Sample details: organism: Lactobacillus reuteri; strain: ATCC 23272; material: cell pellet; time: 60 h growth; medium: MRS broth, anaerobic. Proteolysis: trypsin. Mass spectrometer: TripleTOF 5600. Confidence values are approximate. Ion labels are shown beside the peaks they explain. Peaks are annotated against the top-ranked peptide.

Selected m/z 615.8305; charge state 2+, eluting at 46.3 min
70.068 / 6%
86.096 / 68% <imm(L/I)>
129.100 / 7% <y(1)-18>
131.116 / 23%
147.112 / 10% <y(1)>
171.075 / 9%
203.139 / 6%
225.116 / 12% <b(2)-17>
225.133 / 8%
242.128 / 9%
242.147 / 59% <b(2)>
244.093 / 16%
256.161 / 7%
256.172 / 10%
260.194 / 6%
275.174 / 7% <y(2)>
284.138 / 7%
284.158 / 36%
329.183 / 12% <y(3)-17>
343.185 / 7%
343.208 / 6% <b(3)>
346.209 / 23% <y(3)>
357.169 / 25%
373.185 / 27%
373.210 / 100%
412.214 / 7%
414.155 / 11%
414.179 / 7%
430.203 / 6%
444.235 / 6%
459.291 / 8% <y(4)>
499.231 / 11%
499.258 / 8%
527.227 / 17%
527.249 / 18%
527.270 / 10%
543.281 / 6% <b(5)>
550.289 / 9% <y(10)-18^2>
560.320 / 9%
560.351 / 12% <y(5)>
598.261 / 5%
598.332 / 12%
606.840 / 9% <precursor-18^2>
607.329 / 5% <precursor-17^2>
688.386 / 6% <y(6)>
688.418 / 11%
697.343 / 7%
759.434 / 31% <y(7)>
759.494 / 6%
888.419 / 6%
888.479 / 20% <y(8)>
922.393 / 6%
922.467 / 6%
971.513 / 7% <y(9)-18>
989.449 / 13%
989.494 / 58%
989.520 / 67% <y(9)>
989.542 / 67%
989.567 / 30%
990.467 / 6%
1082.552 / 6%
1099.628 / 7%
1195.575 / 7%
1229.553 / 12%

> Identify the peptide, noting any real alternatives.
LQTEAQTIAQK
Match confidence: 99%
Could also be: none

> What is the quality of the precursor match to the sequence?
m/z calculated: 615.8381. Resulting error: -12.3 ppm.